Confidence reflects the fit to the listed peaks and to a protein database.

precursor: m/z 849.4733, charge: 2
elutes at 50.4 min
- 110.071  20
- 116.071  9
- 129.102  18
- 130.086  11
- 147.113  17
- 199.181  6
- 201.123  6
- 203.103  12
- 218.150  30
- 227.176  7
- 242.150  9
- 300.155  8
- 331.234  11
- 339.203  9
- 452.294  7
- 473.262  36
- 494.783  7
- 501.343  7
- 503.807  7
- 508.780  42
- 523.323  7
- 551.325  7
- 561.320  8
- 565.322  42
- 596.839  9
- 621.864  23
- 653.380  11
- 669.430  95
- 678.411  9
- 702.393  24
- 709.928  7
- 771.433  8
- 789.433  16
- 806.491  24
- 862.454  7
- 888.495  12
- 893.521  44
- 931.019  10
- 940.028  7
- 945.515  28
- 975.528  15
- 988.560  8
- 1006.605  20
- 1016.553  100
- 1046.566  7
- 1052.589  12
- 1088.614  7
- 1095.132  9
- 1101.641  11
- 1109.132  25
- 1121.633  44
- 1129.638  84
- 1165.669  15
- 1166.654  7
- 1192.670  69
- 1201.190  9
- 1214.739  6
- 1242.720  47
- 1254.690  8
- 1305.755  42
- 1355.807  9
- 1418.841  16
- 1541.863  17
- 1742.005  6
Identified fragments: 116.071: y1, 203.103: y2, 1254.690: b12
Rank 1: SKEEVIGDIIGLLQSP
How sure: 50%
Other contenders: PSVRPRSLEQKAMAK [5%]
Observed mass: 1696.932 Da

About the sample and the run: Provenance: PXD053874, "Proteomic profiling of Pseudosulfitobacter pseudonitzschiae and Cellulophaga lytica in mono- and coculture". The study's record names Cellulophaga lytica and Pseudosulfitobacter pseudonitzschiae. Cells harvested from RMAR agar plates, lysed in SDS/DTT buffer by sonication, digested using protein aggregation capture on microparticles; nano-LC (nLC1000) Orbitrap Exploris 480 data-dependent MS/MS, label-free quantification with MaxQuant. Sample conditions: material: cells from agar colonies; medium: RMAR agar (1.2% agar). The digesting enzyme was trypsin. The instrument was Orbitrap Exploris 480, and the fragmentation method was HCD.